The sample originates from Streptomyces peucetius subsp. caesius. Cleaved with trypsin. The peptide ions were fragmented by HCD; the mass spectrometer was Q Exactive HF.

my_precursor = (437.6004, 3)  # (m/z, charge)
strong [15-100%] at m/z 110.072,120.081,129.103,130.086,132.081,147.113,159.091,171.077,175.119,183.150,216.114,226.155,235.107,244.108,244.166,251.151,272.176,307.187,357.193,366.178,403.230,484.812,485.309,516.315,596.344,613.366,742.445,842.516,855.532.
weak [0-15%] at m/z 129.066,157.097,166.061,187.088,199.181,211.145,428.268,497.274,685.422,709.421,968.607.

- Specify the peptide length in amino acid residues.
  12 residues long.

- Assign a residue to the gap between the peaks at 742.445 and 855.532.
  Delta = 113.087; match: leucine or isoleucine (L/I) (residue mass 113.084).

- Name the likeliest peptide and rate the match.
  VGWIIGPKDVVK
Estimated confidence: confident, 99%

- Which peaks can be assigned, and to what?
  [(147.113, "y1"), (685.422, "y6"), (742.445, "y7"), (855.532, "y8"), (428.268, "y8^2"), (968.607, "y9"), (484.812, "y9^2"), (157.097, "b2"), (130.086, "y1-17"), (129.103, "a2"), (357.193, "int GWI"), (159.091, "imm W")]